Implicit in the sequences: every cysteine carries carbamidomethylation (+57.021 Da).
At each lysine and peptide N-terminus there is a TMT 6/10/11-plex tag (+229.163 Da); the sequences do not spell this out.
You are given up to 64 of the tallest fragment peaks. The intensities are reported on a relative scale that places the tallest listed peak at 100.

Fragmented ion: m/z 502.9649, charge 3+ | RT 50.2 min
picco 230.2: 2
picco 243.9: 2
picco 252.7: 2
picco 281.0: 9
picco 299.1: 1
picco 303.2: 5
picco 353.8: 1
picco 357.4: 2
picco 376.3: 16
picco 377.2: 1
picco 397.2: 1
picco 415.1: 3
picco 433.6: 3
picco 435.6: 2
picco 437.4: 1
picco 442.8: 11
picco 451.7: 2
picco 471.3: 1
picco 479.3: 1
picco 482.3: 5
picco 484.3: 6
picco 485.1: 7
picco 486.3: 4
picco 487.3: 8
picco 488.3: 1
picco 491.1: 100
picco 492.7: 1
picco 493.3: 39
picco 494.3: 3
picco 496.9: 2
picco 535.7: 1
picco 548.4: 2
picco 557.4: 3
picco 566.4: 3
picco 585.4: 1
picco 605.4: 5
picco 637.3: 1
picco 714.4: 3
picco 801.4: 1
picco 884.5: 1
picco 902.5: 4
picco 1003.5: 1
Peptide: ELIESTTQK - 0.99
Modifications: only the fixed ones
Precursor error: +1.5 ppm
Bond coverage: 3 of 8
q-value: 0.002
From protein: Protein mono-ADP-ribosyltransferase PARP14 (PARP14, Q460N5)
Residues: 451-459
Taxon: Homo sapiens
Measured neutral mass: 1505.873 Da
Order not fixed by the main ion series: E1-E4, S5-T6, T7-Q8
Assignments: y3++ 303.2, y1+ 376.3, y1+ isotope 377.2, b6-H2O++ 442.8, y2-NH3+ 487.3, y2-NH3+ isotope 488.3, b7-H2O++ 493.3, y3+ 605.4, b4+ 714.4, b6+ 902.5

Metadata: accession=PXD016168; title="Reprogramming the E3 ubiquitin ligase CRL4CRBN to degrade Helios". The sample was taken from Homo sapiens. The sample: run type: fraction series; strain: Jurkat; material: cells; health: T-cell acute lymphoblastic leukemia cell line; time: 4 hours; tmt channels: vehicle (DMSO) x3, ALV1 1 µM, ALV2 1 µM; fraction: 2. Protein cleavage by trypsin. Instrument and fragmentation method: Orbitrap Fusion Lumos, CID. The fragment scans are low resolution (about ±0.5 m/z).